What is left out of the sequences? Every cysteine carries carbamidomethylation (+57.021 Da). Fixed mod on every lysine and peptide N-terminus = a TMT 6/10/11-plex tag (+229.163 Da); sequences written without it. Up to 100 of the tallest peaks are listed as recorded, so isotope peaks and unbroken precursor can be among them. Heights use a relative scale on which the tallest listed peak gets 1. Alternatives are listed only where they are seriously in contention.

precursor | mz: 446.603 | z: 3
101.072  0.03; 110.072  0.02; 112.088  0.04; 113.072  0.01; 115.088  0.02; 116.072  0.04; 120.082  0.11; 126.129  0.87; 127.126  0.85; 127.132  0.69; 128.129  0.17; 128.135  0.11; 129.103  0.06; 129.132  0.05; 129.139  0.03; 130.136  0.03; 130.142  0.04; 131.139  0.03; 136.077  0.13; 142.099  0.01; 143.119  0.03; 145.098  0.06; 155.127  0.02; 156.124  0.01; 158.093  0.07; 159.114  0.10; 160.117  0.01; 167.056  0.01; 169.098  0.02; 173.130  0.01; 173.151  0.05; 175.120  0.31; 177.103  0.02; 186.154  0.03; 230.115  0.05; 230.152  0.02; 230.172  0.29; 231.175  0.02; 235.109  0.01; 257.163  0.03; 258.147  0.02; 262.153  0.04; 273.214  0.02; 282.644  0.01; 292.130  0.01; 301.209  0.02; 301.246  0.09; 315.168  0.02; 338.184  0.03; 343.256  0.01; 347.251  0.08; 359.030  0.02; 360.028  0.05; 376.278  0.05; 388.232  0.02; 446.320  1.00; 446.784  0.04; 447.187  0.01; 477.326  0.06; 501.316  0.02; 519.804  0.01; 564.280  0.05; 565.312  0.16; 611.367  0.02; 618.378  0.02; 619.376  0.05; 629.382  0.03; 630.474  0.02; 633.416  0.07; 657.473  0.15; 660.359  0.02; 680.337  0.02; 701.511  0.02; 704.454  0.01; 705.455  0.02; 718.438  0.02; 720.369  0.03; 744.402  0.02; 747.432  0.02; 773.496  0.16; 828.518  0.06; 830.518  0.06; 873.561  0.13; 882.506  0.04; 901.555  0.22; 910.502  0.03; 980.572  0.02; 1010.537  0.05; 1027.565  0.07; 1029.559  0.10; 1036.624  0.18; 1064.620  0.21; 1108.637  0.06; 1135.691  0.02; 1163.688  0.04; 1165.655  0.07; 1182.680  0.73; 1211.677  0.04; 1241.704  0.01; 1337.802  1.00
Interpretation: AKDGAYVR, 99%
Mods: only the fixed ones
Molecular formula: C54[13C]8H102N14[15N]2O16
Calculated mass: 1336.7869 Da
Explained intensity: 59%
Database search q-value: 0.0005
Protein: Pyruvate dehydrogenase E1 component (pdhA, Q59097)
Taxon: Cupriavidus necator
Precursor neutral mass: 1336.787 Da
Stretches of unproven order: none
Identified fragments: 112.088 [imm(R-NH3)] | 126.129 [reporter ion] | 127.126 [reporter ion] | 127.132 [reporter ion] | 128.129 [reporter ion] | 128.135 [reporter ion] | 129.132 [reporter ion] | 129.139 [reporter ion] | 130.136 [reporter ion] | 130.142 [reporter ion] | 131.139 [reporter ion] | 136.077 [imm(Y)] | 158.093 [y1-NH3] | 175.120 [y1] | 230.172 [tag ion] | 231.175 [tag ion 13C] | 257.163 [y2-NH3] | 273.214 [a1] | 292.130 [internal-GAY] | 301.209 [b1] | 565.312 [y5] | 630.474 [a2] | 680.337 [y6] | 773.496 [b3] | 830.518 [b4] | 873.561 [a5] | 901.555 [b5] | 1036.624 [a6] | 1064.620 [b6] | 1135.691 [a7] | 1163.688 [b7] | 1337.802 [parent]

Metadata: The sample derives from Cupriavidus necator H16. Sample details: strain: H16; material: cells. The protease used was trypsin. Data acquired on Q Exactive. Fragments with a clear isotope pattern were recalculated as singly charged ions.